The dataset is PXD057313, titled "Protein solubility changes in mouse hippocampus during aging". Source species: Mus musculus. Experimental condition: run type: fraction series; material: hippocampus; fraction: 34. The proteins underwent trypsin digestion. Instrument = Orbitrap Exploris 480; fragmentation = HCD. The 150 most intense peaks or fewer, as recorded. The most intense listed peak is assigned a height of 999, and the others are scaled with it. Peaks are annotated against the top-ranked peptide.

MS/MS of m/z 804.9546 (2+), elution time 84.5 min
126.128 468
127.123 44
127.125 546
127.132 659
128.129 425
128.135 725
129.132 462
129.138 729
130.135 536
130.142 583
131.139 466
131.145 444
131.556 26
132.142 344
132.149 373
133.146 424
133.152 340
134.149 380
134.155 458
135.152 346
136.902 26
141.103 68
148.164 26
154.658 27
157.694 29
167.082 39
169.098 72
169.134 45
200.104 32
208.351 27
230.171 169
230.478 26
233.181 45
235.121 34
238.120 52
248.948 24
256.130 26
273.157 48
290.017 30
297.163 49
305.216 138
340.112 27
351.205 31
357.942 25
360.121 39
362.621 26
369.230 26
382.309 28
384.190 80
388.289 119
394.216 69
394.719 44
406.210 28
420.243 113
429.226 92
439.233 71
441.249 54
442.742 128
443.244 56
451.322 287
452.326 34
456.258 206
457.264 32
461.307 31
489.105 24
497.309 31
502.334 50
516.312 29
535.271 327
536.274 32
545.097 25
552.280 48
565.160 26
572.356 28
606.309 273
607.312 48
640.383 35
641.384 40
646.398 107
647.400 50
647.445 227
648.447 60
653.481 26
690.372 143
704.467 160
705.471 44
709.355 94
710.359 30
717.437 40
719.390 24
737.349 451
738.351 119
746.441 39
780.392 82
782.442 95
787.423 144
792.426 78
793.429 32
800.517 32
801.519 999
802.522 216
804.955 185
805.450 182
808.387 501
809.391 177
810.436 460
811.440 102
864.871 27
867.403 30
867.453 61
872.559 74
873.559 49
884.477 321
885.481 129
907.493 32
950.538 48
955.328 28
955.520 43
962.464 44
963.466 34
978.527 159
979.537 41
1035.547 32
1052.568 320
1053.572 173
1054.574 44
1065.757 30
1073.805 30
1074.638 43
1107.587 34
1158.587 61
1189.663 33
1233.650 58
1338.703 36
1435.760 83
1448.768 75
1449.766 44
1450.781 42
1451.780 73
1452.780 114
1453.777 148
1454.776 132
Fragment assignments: y1 +K[+304.2071] = 451.32; y3 +PV = 647.45; y4 +G = 704.47; y5 +P = 801.52; y6 +A = 872.56; y8 +AM = 1074.64; y9 +D = 1189.66; b1 +[+304.2071]-D = 420.24; b2 +D = 535.27; b3 +A = 606.31; b4 +M = 737.35; b5 +A = 808.39; b7 +PG = 962.46; b9 +PV = 1158.59; a4 = 709.36; a5 = 780.39; precursor 2+ = 804.96; internal PGPV = 351.21; cleaved tag = 305.22; tag reporter = 126.13; tag reporter = 127.12; tag reporter = 127.13; tag reporter = 127.13; tag reporter = 128.13; tag reporter = 128.14; tag reporter = 129.13; tag reporter = 129.14; tag reporter = 130.14; tag reporter = 130.14; tag reporter = 131.14; tag reporter = 131.15; tag reporter = 132.14; tag reporter = 132.15; tag reporter = 133.15; tag reporter = 133.15; tag reporter = 134.15; tag reporter = 134.16; tag reporter = 135.15; y1 M+1 = 452.33; b2 M+1 = 536.27; b3 M+1 = 607.31; y3 M+1 = 648.45; y4 M+1 = 705.47; a4 M+1 = 710.36; b4 M+1 = 738.35; y5 M+1 = 802.52; precursor 2+ M+1 = 805.45; b5 M+1 = 809.39; y6 M+1 = 873.56; b7 M+1 = 963.47
Putative peptide: [+304.2071]-DDAMAPGPVK[+304.2071]
P(correct): 0.99
Modifications: a TMTpro tag on the N-terminus and a TMTpro tag on K10
Monoisotopic mass: 1607.8838 Da
Error: +6.7 ppm
Matched intensity: 69%
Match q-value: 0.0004
Protein: Protein diaphanous homolog 1 (Diaph1, O08808)
Protein positions: 1223-1232
Order not shown by the fragments: P8-V9